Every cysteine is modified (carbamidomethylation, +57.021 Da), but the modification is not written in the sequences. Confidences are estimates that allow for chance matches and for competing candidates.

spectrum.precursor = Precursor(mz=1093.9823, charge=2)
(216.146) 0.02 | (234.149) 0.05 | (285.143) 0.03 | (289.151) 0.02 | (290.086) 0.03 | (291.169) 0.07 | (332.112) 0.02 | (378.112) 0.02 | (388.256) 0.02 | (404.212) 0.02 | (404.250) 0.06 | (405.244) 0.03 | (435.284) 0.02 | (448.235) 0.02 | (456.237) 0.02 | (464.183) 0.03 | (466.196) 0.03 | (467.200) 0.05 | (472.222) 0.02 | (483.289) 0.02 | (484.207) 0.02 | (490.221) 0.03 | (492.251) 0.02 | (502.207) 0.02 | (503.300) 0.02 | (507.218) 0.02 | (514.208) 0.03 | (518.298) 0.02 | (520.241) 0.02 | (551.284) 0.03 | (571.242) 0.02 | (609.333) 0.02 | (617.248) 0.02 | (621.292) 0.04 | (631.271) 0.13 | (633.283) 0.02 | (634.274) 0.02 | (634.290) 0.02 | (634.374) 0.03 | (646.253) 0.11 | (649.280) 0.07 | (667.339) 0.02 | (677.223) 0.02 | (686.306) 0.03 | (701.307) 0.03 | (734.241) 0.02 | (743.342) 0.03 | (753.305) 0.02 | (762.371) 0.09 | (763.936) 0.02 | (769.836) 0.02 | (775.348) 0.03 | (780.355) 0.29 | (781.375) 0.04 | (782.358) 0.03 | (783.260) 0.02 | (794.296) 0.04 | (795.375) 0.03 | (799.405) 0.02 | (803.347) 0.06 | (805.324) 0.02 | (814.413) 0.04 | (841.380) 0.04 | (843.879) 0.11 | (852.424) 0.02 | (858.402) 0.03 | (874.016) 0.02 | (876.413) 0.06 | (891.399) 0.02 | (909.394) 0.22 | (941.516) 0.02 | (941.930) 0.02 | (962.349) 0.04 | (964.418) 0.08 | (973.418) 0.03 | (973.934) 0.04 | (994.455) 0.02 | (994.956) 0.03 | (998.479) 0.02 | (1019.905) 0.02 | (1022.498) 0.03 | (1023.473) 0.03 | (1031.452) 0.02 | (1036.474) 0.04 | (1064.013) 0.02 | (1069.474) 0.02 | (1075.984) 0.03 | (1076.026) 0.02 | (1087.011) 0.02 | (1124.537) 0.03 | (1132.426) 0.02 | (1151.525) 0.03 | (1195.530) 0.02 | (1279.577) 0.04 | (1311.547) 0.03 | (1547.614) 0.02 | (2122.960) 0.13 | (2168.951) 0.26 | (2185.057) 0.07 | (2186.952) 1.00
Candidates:
- EIGSDFLNCEIEN[+0.9840]GGM[+15.9949]LGSK (95%)
Modifications: deamidation on N13 and oxidation on M16 | Molecular formula: C90H143N23O36S2 | Theoretical neutral mass: 2185.9508 Da | Precursor mass error: -0.3 ppm | Share of listed intensity explained: 47% | Bond coverage: 12 of 19 | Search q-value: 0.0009
Fragment matches:
234.15: y(2)
291.17: y(3)
404.25: y(4)
484.21: b(5)-18
502.21: b(5)
551.28: y(5)
631.27: b(6)-18
649.28: b(6)
762.37: b(7)
769.84: y(14)^2+
780.36: y(8)
858.40: b(8)-18
876.41: b(8)
891.40: y(9)-18
909.39: y(9)
964.42: y(18)-17^2+
1022.50: y(10)
1151.53: y(11)
1311.55: y(12)
2186.95: parent

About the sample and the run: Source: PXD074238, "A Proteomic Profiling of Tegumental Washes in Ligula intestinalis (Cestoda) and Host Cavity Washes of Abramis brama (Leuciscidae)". Conditions of this sample: extract: PBS wash with protease inhibitors. Digestion of the proteins employed trypsin. Instrument used: timsTOF Pro.